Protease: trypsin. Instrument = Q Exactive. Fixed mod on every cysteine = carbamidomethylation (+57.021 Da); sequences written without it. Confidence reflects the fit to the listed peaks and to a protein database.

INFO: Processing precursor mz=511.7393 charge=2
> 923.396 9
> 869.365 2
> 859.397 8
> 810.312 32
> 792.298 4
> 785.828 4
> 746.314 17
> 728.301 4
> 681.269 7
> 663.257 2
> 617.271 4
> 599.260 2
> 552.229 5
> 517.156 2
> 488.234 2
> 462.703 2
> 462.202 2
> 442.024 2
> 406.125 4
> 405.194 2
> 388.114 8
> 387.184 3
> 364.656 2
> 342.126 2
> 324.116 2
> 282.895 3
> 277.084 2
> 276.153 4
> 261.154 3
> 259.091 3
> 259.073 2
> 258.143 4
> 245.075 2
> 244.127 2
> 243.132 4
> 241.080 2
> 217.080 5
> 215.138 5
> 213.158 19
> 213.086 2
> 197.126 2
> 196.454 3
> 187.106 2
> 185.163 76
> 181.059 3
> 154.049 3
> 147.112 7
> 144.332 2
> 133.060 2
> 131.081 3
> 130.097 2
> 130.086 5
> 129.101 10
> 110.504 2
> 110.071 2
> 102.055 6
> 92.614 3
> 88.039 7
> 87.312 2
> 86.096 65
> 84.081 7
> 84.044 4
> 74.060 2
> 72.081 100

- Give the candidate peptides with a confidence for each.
  VLEEM(ox)EEK (very strong)

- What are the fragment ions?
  {"y1": 147.112, "y2": 276.153, "y3": 405.194, "y4": 552.229, "y5": 681.269, "y6": 810.312, "y7": 923.396, "y7^2": 462.202, "b2": 213.158, "y1-H2O": 129.101, "y1-NH3": 130.086, "y2-H2O": 258.143, "y3-H2O": 387.184, "y4-CH4SO": 488.234, "y5-CH4SO": 617.271, "y5-H2O": 663.257, "y6-CH4SO": 746.314, "y6-H2O": 792.298, "y7-CH4SO": 859.397, "a2": 185.163, "int(LE-CO)": 215.138, "int(EE-H2O)": 241.080, "int(LE)": 243.132, "int(EM(ox)-H2O)": 259.073, "int(EE)": 259.091, "int(EM(ox))": 277.084, "int(EEM(ox)-H2O)": 388.114, "int(EEM(ox))": 406.125, "imm(V)": 72.081, "imm(E-H2O)": 84.044, "imm(K-NH3)": 84.081, "imm(L/I)": 86.096, "imm(E)": 102.055, "y7^2 isotope": 462.703}